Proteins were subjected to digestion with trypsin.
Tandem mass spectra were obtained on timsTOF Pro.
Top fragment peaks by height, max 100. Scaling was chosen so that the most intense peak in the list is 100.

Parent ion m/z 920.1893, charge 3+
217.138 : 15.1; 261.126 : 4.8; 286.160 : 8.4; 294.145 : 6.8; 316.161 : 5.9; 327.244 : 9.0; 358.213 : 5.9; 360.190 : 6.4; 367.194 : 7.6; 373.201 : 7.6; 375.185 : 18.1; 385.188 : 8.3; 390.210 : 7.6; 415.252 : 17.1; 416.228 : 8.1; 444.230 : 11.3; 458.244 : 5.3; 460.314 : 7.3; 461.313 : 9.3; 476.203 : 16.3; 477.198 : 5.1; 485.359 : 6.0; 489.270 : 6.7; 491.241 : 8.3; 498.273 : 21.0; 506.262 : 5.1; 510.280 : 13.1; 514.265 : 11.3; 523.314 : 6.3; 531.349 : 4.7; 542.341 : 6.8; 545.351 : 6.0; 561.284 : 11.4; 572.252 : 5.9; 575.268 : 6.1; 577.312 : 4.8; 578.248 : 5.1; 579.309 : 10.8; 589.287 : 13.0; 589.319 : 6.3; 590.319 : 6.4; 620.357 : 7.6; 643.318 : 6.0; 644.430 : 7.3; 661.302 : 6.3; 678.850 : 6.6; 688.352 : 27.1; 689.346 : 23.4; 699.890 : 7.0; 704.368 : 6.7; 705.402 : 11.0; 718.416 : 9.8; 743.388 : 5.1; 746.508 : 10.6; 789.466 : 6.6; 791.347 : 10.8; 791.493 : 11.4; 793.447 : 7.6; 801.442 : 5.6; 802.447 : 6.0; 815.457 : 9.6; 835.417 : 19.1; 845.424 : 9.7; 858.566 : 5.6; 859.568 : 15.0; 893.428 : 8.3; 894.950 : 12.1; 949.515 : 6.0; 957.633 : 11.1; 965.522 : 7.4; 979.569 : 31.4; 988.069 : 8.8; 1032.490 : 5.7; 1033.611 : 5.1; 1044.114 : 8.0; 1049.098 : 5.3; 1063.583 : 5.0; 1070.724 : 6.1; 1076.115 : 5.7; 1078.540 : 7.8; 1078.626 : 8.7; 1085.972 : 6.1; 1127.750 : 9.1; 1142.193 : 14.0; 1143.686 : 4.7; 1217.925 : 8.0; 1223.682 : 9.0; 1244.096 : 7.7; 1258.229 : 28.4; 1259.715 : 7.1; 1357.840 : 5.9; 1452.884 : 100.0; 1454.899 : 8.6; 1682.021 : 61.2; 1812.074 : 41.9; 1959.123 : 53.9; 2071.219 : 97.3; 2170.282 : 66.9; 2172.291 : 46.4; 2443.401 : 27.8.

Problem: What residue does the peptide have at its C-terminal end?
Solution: K = lysine.

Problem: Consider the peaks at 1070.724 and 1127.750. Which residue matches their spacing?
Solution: The interval measures 57.026 and matches glycine (G), residue mass 57.021.

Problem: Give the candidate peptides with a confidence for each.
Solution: MLAC[Carbamidomethyl]IVLFETKPPMGLVITLASILK 99%

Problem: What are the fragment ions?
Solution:
217.14	a2
444.23	AC[Carbamidomethyl]IV internal
458.24	LAC[Carbamidomethyl]I internal
460.31	y4
476.20	b4
489.27	VLFE internal
498.27	PMGLV internal
506.26	FETK internal
531.35	y5
561.28	a5
589.29	b5
644.43	y6
688.35	b6
801.44	b7
858.57	y8
957.63	y9
979.57	y18++
1070.72	y10
1127.75	y11
1142.19	y21++
1452.88	y14
1682.02	y16
2071.22	y19
2170.28	y20
2443.40	y22

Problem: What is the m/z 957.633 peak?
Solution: m/z 957.633 is y9: the last 9 residues (VITLASILK), charge 1+.

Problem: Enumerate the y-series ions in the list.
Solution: y4, y5, y6, y8, y9, y10, y11, y14, y16, y18, y19, y20, y21 and y22.

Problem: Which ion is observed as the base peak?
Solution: For m/z 1452.884, the assignment is y14: the last 14 residues (PPMGLVITLASILK), charge 1+.

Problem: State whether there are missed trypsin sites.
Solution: No.